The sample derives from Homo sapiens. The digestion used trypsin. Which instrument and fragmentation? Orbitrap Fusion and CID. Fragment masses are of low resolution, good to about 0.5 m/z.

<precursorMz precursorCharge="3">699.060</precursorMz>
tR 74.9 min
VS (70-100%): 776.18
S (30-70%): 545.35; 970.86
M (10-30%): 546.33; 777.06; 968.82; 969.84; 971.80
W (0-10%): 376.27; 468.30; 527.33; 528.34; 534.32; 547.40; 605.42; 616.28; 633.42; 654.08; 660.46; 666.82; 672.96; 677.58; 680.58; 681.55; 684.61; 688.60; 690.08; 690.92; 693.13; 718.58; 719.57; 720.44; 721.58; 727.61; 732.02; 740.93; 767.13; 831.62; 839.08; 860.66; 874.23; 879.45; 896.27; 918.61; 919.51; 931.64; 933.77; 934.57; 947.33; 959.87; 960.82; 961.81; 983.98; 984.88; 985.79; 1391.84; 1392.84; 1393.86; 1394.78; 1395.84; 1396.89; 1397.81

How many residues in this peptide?
Number of residues: 15.

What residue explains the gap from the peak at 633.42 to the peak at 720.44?
The distance between the peaks is 87.02, which fits the residue mass of serine (S), 87.03.

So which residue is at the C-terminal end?
Arginine (R).

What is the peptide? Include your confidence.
{"(+304.21)-AGTVSPGK(+304.21)EDPVSSR": 0.99}

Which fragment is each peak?
| m/z | ion |
|---|---|
| 776.18 | b10++ |
| 545.35 | y5 |
| 546.33 | y5 iso1 |
| 860.66 | y14++ |
| 693.13 | precursor-H2O+++ |
| 718.58 | b9++ |
| 633.42 | b4 |
| 688.60 | y10++ |
| 720.44 | b5 |
| 874.23 | b12++ |
| 767.13 | b10-H2O++ |
| 654.08 | b8++ |
| 732.02 | y11++ |
| 660.46 | y6 |
| 527.33 | y5-H2O |
| 721.58 | b5 iso1 |